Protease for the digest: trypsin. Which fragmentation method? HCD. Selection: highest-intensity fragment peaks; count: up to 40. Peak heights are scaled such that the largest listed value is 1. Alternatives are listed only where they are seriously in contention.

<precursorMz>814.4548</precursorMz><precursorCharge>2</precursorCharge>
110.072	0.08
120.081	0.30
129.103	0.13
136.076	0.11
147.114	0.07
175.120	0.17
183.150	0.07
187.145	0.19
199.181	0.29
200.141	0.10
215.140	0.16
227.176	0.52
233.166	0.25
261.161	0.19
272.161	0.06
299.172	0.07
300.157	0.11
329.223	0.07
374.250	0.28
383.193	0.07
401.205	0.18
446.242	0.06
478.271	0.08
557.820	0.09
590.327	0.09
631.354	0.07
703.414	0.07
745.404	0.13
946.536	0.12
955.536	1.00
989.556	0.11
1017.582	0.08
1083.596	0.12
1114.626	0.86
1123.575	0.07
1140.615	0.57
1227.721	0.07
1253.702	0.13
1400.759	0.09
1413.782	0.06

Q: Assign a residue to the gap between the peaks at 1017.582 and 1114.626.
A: The step is 97.044; proline (P) has residue mass 97.053 and matches it.

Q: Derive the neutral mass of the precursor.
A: 1626.895 Da, the result of (m/z minus 1.00728) times 2.

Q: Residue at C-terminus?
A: It is arginine (R).

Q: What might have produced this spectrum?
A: TLGELPAGSVIGSASLR [very high, 99%]

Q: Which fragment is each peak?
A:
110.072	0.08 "?"
120.081	0.30 "?"
129.103	0.13 "?"
136.076	0.11 "?"
147.114	0.07 "?"
175.120	0.17 "y1"
183.150	0.07 "?"
187.145	0.19 "a2"
199.181	0.29 "?"
200.141	0.10 "?"
215.140	0.16 "b2"
227.176	0.52 "?"
233.166	0.25 "?"
261.161	0.19 "?"
272.161	0.06 "b3"
299.172	0.07 "?"
300.157	0.11 "LGE internal"
329.223	0.07 "?"
374.250	0.28 "?"
383.193	0.07 "b4-H2O"
401.205	0.18 "b4"
446.242	0.06 "?"
478.271	0.08 "?"
557.820	0.09 "y12 2+"
590.327	0.09 "y6"
631.354	0.07 "?"
703.414	0.07 "y7"
745.404	0.13 "?"
946.536	0.12 "y10"
955.536	1.00 "?"
989.556	0.11 "?"
1017.582	0.08 "y11"
1083.596	0.12 "?"
1114.626	0.86 "y12"
1123.575	0.07 "?"
1140.615	0.57 "?"
1227.721	0.07 "y13"
1253.702	0.13 "?"
1400.759	0.09 "?"
1413.782	0.06 "y15"
Further peaks fit a co-eluting peptide: IIFIGQPINSAVAQR, charge 2, m/z 813.97; its peaks: b2 227.176, y6 631.354, y7 745.404, y9 955.536, y10 1083.596, y11 1140.615, y12 1253.702